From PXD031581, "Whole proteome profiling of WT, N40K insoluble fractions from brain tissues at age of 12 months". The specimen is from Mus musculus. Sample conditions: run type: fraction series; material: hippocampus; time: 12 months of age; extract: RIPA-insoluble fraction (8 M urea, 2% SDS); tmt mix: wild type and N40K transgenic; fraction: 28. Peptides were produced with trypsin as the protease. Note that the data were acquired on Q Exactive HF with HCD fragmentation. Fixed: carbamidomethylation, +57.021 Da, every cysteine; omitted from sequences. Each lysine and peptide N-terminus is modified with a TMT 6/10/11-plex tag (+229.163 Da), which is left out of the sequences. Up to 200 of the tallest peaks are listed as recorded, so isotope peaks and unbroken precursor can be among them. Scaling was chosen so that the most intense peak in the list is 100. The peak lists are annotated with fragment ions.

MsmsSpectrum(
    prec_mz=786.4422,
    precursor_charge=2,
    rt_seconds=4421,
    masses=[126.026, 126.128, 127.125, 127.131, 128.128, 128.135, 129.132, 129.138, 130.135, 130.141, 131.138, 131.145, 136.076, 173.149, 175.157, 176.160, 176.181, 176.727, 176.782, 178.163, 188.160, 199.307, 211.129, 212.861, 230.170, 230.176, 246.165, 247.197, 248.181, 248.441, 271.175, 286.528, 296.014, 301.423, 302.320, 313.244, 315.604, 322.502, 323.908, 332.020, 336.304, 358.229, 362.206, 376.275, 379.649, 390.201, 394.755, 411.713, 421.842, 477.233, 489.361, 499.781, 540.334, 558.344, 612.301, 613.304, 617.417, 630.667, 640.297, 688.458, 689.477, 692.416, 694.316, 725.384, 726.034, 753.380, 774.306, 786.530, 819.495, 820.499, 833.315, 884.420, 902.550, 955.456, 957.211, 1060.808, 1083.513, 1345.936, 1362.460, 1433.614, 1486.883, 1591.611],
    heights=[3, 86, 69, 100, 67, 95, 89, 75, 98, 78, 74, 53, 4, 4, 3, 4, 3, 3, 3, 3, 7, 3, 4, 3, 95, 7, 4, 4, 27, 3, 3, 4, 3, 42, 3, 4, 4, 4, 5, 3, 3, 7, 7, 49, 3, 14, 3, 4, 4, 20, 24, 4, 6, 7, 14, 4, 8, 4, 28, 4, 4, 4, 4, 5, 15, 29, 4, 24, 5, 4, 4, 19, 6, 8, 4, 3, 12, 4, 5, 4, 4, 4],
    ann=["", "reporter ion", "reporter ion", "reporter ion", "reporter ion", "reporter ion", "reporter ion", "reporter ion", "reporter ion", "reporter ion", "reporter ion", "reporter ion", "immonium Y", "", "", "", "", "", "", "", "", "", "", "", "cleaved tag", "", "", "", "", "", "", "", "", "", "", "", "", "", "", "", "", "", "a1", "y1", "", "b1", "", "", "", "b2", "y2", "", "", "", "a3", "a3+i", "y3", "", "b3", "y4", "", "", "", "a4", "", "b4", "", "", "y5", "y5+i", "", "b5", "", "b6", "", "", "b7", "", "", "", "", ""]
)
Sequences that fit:
1. CSYLMAQLK	99%
Molecular formula: C64[13C]8H120N14[15N]2O18S2; Calculated monoisotopic mass: 1570.8617 Da; Precursor error: +5.2 ppm; Protein's organism: Mus musculus